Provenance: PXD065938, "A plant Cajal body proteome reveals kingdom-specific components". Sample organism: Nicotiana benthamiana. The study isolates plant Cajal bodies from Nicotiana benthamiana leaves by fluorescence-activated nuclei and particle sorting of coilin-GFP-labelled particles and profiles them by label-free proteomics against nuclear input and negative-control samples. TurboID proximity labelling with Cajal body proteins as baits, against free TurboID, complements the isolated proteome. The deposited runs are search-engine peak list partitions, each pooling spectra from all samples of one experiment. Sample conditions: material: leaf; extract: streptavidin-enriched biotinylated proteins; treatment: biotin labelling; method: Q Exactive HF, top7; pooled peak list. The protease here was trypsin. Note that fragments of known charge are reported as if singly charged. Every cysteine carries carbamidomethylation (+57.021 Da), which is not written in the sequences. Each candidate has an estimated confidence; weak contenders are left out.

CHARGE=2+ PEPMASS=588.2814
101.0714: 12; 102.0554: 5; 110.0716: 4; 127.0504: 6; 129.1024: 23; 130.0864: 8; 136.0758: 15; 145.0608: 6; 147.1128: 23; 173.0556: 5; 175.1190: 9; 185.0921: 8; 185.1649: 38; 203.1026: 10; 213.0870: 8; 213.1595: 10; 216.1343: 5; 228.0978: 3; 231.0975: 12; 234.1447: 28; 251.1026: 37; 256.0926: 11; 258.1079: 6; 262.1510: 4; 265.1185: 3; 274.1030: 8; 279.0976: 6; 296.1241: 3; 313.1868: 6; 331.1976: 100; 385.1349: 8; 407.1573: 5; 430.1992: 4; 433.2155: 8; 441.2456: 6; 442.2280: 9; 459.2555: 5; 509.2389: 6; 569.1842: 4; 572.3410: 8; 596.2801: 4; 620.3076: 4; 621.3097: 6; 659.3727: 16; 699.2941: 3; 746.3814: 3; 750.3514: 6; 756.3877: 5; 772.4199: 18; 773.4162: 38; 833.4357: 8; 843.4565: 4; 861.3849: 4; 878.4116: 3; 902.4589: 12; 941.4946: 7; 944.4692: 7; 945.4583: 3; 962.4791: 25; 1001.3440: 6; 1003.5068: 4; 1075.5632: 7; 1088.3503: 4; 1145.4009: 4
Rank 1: GDTENSLQPSK (99%)
PTMs: none
Chemical formula: C47H78N14O21
Monoisotopic mass: 1174.5466 Da
Precursor error: +1.4 ppm
Share of listed intensity explained: 57%
Bonds covered: 9 of 10
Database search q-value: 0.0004
Assignments: {"Q immonium": 101.0714, "E immonium": 102.0554, "y1-18": 129.1024, "y1-17": 130.0864, "a2": 145.0608, "y1": 147.1128, "b2": 173.0556, "int PS": 185.0921, "int TE-28": 203.1026, "int TE-18": 213.0870, "y2-18": 216.1343, "int TE": 231.0975, "y2": 234.1447, "b3-18": 256.0926, "b3": 274.1030, "y3-18": 313.1868, "y3": 331.1976, "b4-18": 385.1349, "y4-18": 441.2456, "y4-17": 442.2280, "y4": 459.2555, "y5": 572.3410, "y6": 659.3727, "b7-18": 699.2941, "y7-17": 756.3877, "y7": 773.4162, "y8": 902.4589, "y9": 1003.5068}